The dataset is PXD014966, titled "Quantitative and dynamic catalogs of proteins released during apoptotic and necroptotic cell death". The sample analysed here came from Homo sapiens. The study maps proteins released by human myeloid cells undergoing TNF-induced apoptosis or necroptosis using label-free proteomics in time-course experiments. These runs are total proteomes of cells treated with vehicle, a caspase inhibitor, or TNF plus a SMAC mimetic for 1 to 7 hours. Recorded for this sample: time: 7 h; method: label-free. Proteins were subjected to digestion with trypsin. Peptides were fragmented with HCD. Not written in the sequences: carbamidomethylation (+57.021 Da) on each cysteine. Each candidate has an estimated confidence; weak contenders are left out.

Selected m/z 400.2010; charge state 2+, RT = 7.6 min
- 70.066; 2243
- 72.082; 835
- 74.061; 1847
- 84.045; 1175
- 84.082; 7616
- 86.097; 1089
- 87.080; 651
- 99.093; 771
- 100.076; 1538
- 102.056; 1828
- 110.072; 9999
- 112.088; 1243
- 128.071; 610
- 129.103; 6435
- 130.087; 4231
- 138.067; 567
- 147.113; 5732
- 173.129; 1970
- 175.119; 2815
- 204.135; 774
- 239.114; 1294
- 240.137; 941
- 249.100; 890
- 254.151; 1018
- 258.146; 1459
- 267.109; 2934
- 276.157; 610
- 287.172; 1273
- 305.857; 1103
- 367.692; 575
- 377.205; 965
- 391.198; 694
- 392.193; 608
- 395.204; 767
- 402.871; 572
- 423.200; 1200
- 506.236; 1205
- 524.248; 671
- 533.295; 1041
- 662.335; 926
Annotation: y1 +K 147.113, y2 +E 276.157, y3 +T 377.205, y5 +GV 533.295, y6 +E 662.335, b2 +HE 267.109, b4 +GV 423.200, b5 +T 524.248, y1-H2O 129.103, y1-NH3 130.087, y2-H2O 258.146, b2-H2O 249.100, b5-H2O 506.236, a2 239.114, a4 395.204, p-H2O++ 391.198, Imm-V 72.082, Imm-T 74.061, Imm-E-H2O 84.045, Imm-K-NH3 84.082, Imm-E 102.056, Imm-H 110.072
Hits: {"HEGVTEK": "99%"}
PTMs: none; Theoretical neutral mass: 798.3872 Da; Precursor mass error: +0.3 ppm; Intensity explained: 73%; Protein: Zinc finger protein 280C (ZNF280C, Q8ND82); Organism: Homo sapiens; Observed mass: 798.387 Da